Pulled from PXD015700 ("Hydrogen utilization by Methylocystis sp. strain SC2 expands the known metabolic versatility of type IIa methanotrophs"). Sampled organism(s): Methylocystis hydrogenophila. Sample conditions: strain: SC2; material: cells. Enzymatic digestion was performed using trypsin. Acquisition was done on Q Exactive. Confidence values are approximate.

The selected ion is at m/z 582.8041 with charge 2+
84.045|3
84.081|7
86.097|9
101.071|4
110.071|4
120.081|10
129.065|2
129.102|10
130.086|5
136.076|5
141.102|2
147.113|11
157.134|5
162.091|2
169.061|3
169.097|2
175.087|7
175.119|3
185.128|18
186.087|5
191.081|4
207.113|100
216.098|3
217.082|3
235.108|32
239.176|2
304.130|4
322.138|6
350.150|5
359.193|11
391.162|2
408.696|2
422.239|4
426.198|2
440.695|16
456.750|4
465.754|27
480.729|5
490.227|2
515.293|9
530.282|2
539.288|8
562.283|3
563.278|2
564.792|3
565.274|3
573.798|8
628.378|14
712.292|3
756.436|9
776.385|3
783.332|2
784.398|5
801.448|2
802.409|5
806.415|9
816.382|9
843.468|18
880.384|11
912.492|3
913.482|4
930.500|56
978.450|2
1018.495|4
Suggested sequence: SFSSQLRPDK (99%)
Precursor error: +0.1 ppm | Bond coverage: 8 of 9 | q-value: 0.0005 | Precursor neutral mass: 1163.594 Da
Identified fragments:
84.045: immonium Q-NH3
84.081: immonium K-NH3
86.097: immonium L/I
101.071: immonium Q
120.081: immonium F
129.102: y1-H2O
130.086: y1-NH3
147.113: y1
207.113: a2
216.098: int(SQ)
235.108: b2
304.130: b3-H2O
322.138: b3
359.193: y3
391.162: b4-H2O
422.239: y7^2
456.750: y8-H2O^2
465.754: y8^2
515.293: y4
530.282: y9-H2O^2
539.288: y9^2
573.798: prec-H2O^2
628.378: y5
756.436: y6
806.415: b7
843.468: y7
912.492: y8-H2O
913.482: y8-NH3
930.500: y8
1018.495: b9